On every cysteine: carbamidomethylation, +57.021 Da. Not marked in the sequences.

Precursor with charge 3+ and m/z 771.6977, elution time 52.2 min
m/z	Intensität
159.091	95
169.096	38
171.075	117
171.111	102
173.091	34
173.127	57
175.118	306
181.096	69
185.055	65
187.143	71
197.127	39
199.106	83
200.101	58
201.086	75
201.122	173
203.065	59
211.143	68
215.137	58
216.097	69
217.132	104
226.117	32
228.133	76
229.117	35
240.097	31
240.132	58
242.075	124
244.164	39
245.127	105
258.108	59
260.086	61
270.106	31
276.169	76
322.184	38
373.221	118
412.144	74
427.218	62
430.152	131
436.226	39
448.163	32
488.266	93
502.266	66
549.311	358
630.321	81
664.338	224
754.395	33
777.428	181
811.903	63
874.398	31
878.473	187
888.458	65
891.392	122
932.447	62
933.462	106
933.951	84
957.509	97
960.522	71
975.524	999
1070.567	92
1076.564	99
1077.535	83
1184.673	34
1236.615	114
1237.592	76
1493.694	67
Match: GSDSTPFKEQCTPTLDINFR (prob. 99%)
Modifications: only the fixed ones
Theoretical neutral mass: 2312.0743 Da
Explained intensity: 74%
Bonds covered: 13 of 19
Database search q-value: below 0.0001
Protein: Carbonyl reductase (PTTT1_LOCUS46517, A0A8J9X7L1)
Observed mass: 2312.071 Da
Order not fixed by the main ion series: G1-D3, S4-T5, P6-K8, E9-Q10
Annotated peaks: int(TP-CO) at 171.11; y1 at 175.12; int(TP-H2O) at 181.10; int(SD-H2O) at 185.06; int(TL-CO) at 187.14; int(TL-H2O) at 197.13; int(TP) at 199.11; int(LD-CO) at 201.12; int(SD) at 203.07; int(TL) at 215.14; int(PF-CO) at 217.13; int(IN) at 228.13; int(LD) at 229.12; int(EQ-H2O) at 240.10; b3-H2O at 242.08; int(PF) at 245.13; int(EQ) at 258.11; b3 at 260.09; int(FK) at 276.17; y2 at 322.18; int(PFK) at 373.22; int(PTLD) at 427.22; b5-H2O at 430.15; y3 at 436.23; b5 at 448.16; y8++ at 488.27; int(PFKE) at 502.27; y4 at 549.31; int(PFKEQ) at 630.32; y5 at 664.34; y6 at 777.43; y7 at 878.47; y15++ at 933.46; y8-H2O at 957.51; y8 at 975.52; y9 at 1076.56; y10 at 1236.62; y12 at 1493.69

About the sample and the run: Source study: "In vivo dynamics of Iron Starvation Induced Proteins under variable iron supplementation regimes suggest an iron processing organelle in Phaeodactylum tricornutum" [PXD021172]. The analysed material came from Phaeodactylum tricornutum. The sample: material: cells. Digestion protease: trypsin. What were the spectra measured on? Q Exactive Plus.